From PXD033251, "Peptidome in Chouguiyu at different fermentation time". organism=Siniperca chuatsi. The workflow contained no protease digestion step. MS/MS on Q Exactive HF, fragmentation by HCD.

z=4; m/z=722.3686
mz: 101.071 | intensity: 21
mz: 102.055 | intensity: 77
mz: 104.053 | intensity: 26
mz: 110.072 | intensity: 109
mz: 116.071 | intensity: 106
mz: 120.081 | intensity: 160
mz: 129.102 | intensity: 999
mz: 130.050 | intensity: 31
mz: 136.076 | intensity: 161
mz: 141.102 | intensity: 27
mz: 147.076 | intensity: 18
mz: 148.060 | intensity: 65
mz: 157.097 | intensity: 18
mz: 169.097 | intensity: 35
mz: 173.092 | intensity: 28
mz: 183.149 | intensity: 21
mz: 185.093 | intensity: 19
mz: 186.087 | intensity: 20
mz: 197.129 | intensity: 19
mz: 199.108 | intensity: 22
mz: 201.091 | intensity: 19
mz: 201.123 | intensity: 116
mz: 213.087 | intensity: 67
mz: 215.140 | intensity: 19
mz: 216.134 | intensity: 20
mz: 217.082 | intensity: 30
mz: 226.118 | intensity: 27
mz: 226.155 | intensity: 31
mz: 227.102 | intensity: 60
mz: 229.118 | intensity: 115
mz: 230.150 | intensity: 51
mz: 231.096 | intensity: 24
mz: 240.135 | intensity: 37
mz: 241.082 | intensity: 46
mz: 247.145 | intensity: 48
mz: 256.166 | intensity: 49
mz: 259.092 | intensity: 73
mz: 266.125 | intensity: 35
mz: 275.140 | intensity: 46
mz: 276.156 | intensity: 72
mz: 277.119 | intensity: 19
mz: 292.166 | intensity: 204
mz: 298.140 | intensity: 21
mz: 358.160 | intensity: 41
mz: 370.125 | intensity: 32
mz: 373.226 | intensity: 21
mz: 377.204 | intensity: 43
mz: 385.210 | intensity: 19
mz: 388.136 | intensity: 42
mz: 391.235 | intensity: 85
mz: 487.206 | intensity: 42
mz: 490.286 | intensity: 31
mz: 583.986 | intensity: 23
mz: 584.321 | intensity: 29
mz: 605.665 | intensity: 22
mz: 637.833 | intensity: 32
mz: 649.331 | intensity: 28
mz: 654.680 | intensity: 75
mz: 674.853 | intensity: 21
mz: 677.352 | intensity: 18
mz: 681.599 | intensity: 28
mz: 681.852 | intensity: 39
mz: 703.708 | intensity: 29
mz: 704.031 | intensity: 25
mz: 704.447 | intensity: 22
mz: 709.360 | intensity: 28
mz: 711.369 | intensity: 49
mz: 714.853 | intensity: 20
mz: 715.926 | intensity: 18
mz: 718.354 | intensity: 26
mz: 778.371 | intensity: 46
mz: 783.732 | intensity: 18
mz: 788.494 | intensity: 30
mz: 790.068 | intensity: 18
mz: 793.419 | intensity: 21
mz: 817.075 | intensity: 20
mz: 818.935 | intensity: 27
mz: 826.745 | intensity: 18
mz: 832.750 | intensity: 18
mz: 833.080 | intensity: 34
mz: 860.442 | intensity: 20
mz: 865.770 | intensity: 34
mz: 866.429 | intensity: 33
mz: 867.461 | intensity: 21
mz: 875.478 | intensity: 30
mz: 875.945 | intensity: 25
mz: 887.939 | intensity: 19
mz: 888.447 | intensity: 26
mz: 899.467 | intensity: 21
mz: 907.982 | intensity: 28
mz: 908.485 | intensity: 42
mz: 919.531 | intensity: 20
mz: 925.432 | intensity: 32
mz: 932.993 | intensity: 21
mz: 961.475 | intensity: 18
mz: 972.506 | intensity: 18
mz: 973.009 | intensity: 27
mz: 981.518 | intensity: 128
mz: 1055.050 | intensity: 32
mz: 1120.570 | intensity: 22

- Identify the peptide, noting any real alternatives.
  YKVEEEFPDLSKHNNHMAKVLTKE - 0.99

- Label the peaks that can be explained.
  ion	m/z
y1	148.06
y2	276.16
y3	377.20
y4	490.29
y7	788.49
y8	919.53
y12++	711.37
y14++	818.94
y15++	875.48
y15+++	583.99
y16++	932.99
y17++	981.52
y17+++	654.68
y18++	1055.05
y18+++	703.71
y21+++	832.75
y22+++	865.77
y23++++	681.60
b2	292.17
b3	391.24
b6	778.37
b7	925.43
y1-H2O	130.05
y17-H2O++	972.51
y17-NH3++	973.01
b2-NH3	275.14
b3-H2O	373.23
int(VEE)	358.16
int(EEE-H2O)	370.13
int(EEE)	388.14
int(VEEE)	487.21
imm. E	102.06
imm. M	104.05
imm. H	110.07
imm. F	120.08
imm. Y	136.08
y15+++ iso1	584.32
y23++++ iso1	681.85
y21+++ iso1	833.08